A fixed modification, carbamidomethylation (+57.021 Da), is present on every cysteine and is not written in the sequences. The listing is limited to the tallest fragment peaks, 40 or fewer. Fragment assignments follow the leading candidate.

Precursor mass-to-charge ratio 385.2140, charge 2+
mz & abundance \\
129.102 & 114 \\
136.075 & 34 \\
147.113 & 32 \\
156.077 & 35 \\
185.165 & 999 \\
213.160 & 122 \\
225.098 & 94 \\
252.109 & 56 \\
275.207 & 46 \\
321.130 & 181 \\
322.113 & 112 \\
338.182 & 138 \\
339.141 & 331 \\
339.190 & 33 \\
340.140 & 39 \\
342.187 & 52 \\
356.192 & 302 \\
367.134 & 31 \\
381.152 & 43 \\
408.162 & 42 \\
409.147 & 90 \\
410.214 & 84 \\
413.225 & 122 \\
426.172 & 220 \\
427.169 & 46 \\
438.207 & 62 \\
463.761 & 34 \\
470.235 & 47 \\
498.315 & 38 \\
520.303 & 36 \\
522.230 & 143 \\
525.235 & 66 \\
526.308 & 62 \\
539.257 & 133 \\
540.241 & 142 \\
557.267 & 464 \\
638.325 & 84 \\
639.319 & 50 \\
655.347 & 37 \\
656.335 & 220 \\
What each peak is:
mz,ion
356.19,y3
470.24,y4
557.27,y5
656.34,y6
213.16,b2
638.33,b6
338.18,y3-H2O
539.26,y5-H2O
540.24,y5-NH3
185.17,a2
225.10,int HS
252.11,int NH
321.13,int SNH-H2O
339.14,int SNH
426.17,int SNHS
438.21,int VSNH
Putative peptide: LVSNHSL
Probability correct: 99%
PTMs: none
Calculated mass: 768.4130 Da
Precursor mass error: +0.6 ppm
Share of listed intensity explained: 72%
Bond coverage: 5 of 6
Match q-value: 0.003
From protein: Filamin-A (FLNA, P21333)
Residues: 2521-2527
Species: Homo sapiens
Observed mass: 768.413 Da
Termini: one end was not made by the enzyme

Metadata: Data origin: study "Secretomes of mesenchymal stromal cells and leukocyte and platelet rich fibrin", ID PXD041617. Sample from Homo sapiens. Sample conditions: material: L-PRF conditioned medium; extract: conditioned medium, 3 kDa ultrafiltration. Digestion: trypsin. MS2 spectra: HCD, acquired on LTQ Orbitrap Elite.